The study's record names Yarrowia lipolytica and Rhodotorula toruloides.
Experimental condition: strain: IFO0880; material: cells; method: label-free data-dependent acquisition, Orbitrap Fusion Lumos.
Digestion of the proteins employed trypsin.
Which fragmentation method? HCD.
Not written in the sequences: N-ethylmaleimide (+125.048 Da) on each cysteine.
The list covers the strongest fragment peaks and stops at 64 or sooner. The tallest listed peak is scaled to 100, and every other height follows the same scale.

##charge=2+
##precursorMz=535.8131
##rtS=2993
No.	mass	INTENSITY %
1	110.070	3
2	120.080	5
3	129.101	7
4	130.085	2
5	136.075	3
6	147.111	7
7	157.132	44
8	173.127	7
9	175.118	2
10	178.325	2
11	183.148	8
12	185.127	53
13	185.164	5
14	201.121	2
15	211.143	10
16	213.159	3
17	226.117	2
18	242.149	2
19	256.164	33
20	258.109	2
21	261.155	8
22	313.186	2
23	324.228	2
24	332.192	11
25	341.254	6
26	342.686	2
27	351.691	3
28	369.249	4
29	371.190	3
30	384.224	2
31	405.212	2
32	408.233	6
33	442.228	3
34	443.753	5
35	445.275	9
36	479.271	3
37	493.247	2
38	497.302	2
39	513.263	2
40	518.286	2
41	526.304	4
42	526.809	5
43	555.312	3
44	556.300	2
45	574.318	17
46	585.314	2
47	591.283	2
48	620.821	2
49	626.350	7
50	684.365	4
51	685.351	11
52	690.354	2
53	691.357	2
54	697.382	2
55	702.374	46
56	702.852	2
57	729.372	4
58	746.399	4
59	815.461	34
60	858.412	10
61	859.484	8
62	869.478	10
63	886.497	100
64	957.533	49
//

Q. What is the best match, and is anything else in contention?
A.
  IAALQELANK | 99%

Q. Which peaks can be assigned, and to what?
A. y8 (886.497), b2 (185.127), y9 (957.533), y6 (702.374), a2 (157.132), y7 (815.461), b3 (256.164), y5 (574.318), y3 (332.192), y6-NH3 (685.351), y8-NH3 (869.478), y4 (445.275), y2 (261.155), y1 (147.111), b6 (626.350), y1-H2O (129.101), a4 (341.254), y7 2+ (408.233), y8 2+ (443.753), parent-H2O 2+ (526.809), b4 (369.249), y6-H2O (684.365), y6 2+ (351.691), int. LQE (371.190), int. ALQE (442.228), y9 2+ (479.271), int. AALQ (384.224), int. LQ (242.149), int. ALQ (313.186), int. QE (258.109), y6-H2O 2+ (342.686), b5 (497.302), y1-NH3 (130.085)

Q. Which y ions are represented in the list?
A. y1, y2, y3, y4, y5, y6, y7, y8 and y9.

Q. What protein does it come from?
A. Chromatin modification-related protein EAF3 (FGENESH: predicted gene_9.269, A0A0K3CK49, Rhodotorula toruloides), residues 626 to 635; it is shared, with other genes numbering 3.